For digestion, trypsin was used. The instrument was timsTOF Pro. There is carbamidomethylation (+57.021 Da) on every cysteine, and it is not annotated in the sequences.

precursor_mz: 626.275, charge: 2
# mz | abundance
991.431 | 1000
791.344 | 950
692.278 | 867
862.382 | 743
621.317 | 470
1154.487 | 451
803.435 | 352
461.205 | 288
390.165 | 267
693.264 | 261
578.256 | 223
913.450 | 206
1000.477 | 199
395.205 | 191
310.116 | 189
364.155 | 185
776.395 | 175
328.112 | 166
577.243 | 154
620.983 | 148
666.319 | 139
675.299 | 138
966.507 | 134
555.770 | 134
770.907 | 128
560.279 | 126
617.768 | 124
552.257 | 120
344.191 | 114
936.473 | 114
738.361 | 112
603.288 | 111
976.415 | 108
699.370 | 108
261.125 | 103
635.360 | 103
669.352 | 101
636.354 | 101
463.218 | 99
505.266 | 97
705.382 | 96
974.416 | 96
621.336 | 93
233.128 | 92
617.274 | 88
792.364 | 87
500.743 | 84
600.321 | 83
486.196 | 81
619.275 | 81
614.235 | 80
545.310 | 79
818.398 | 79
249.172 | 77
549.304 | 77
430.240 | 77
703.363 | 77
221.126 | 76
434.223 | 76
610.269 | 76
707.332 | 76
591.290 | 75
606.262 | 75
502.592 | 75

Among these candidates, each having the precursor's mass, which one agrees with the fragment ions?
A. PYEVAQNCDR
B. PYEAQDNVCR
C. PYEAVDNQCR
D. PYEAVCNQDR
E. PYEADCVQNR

Best fit: C
Matched b and y fragment ions: 7 for A, 8 for B, 11 for C, 9 for D and 7 for E.

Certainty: confident
Matched peaks:
233.128 a2
261.125 b2
390.165 b3
461.205 b4
463.218 int. YEAV
560.279 b5
577.243 y4
617.274 parent-H2O++
617.768 parent-NH3++
675.299 b6
692.278 y5
791.344 y6
862.382 y7
991.431 y8
1154.487 y9